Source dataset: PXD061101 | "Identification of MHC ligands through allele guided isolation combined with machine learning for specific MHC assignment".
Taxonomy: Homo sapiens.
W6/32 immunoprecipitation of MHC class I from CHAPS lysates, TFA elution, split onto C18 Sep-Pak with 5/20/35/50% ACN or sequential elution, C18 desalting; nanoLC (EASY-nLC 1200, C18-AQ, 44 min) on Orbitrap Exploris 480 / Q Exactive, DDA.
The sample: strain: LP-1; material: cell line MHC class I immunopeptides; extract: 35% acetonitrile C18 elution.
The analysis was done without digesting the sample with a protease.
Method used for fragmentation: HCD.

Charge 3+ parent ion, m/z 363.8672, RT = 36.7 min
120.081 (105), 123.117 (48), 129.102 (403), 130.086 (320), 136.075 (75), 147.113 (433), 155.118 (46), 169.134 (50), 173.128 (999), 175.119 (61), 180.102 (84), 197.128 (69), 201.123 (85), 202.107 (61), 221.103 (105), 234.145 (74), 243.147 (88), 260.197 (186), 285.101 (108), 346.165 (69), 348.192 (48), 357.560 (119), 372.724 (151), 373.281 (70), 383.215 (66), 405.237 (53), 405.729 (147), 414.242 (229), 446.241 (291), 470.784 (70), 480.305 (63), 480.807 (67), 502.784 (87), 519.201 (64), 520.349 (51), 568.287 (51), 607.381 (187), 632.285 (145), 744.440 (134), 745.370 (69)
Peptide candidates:
  M[Oxidation]LYGLIHAR 80%
Fragment matches: 136.08 -> Y immonium | 175.12 -> y1 | 197.13 -> b2-64 | 383.22 -> y3
Probable second peptide in the scan: SLM[Oxidation]HSFILK, charge 3, m/z 364.53; its peaks: 147.11 -> y1 | 201.12 -> b2 | 260.20 -> y2 | 373.28 -> y3 | 520.35 -> y4 | 607.38 -> y5 | 744.44 -> y6